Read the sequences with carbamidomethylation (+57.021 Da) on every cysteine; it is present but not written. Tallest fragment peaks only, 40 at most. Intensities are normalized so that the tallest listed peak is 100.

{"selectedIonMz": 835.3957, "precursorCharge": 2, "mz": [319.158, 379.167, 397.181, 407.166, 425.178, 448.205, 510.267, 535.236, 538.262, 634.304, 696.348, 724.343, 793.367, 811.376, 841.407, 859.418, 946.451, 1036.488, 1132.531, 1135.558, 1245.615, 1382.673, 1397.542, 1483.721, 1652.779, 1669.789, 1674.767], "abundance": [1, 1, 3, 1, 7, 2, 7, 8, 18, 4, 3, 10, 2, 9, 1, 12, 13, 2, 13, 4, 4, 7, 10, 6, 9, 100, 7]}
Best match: GETHLWSPQVSEDGK, 99%
Chemical formula: C72H108N20O26
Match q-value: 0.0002
From protein: PDZ and LIM domain protein 3 (PDLIM3, Q53GG5)
Residues: 83-97
Order not fixed by the main ion series: G1-E2, P8-Q9, D13-K15
Fragment ions:
319.158  y3
448.205  y4
535.236  y5
634.304  y6
859.418  y8
946.451  y9
1132.531  y10
1245.615  y11
1382.673  y12
1483.721  y13
425.178  b4
538.262  b5
724.343  b6
811.376  b7
1036.488  b9
1135.558  b10
841.407  y8-H2O
407.166  b4-H2O
793.367  b7-H2O
397.181  a4
510.267  a5
696.348  a6
1669.789  parent

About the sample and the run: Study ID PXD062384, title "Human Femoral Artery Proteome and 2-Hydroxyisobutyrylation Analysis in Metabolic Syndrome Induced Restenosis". This sample is of Homo sapiens origin. Tissue ground in liquid nitrogen, lysed in Triton X-100 buffer with protease inhibitors, acetone precipitated, trypsin digested, reduced and alkylated, desalted on Strata X SPE; Khib peptide enrichment for the modification analysis; timsTOF Pro LC-MS/MS. Proteins were proteolysed with trypsin. Instrument of acquisition: timsTOF Pro. Processing: isotope clusters collapsed and converted to charge 1; other peaks left as measured.